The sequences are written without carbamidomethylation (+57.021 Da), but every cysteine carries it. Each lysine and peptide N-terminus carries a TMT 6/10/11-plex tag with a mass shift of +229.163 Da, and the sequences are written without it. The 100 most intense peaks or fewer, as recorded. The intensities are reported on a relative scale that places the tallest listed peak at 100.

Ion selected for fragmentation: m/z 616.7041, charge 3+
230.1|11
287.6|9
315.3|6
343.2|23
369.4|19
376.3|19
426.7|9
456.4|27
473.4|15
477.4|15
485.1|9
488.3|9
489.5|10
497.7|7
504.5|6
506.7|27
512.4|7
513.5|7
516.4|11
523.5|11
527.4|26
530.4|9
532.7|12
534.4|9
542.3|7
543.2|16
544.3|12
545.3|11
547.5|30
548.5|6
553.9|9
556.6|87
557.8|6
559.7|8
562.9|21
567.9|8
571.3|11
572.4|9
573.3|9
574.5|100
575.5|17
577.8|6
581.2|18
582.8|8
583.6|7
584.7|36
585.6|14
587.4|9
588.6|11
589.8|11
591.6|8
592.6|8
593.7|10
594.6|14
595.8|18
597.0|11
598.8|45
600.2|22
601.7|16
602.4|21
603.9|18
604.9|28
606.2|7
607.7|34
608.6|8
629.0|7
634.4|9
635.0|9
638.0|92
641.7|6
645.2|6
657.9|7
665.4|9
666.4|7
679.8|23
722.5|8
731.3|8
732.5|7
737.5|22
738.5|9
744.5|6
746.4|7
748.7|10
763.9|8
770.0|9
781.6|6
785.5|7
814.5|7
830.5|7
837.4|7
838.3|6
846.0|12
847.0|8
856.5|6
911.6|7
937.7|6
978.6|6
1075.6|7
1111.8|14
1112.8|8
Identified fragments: [(369.4, "y(4)++"), (376.3, "y(1)"), (456.4, "b(6)++"), (477.4, "y(2)"), (506.7, "b(7)++"), (556.6, "b(8)++"), (574.5, "y(3)"), (575.5, "y(3) M+1"), (638.0, "b(9)++"), (737.5, "y(4)"), (738.5, "y(4) M+1"), (911.6, "b(6)"), (937.7, "y(6)"), (1111.8, "b(8)"), (1112.8, "b(8) M+1")]
Proposed sequence: RVEPTVTVYPTK (98%)
Modified residues: only the fixed ones; Formula: C79[13C]8H144N18[15N]2O23; Observed mass: 1847.090 Da

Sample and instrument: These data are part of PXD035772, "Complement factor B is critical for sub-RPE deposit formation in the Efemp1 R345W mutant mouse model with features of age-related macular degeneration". Taxon: Mus musculus. Enzymatic digestion was performed using trypsin. Note that the data were acquired on Orbitrap Fusion Lumos with CID fragmentation. Fragment m/z values are accurate only to about 0.5.